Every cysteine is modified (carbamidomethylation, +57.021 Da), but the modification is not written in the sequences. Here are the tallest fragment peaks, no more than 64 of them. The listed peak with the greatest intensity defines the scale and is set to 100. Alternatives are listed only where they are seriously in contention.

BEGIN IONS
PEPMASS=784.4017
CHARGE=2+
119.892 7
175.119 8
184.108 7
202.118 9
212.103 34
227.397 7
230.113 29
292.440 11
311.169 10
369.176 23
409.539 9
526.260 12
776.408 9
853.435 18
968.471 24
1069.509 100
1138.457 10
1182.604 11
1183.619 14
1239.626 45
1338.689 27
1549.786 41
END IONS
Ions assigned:
y1 +R	175.119
y4 +TYS	526.260
y7 +VEV	853.435
y8 +D	968.471
y9 +T	1069.509
y10 +L	1182.604
y11 +G	1239.626
y12 +V	1338.689
b2 +QT	230.113
b2-H2O	212.103
b3-H2O	311.169
b4-NH3	369.176
a2	202.118
Putative peptide: QTVGLTDVEVTYSR - 0.99
Mods: none | Theoretical neutral mass: 1566.7890 Da | Precursor error: -0.1 ppm | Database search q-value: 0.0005 | Measured neutral mass: 1566.789 Da | Order taken from the database: Q1-T2, V8-V10, T11-S13

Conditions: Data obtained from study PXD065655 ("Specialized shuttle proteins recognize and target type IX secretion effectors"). Sample from Flavobacterium johnsoniae. Proteolysis: trypsin. Acquisition instrument: Q Exactive Plus. The peak lists were processed by MaxQuant, which moves fragments of known charge to their 1+ m/z.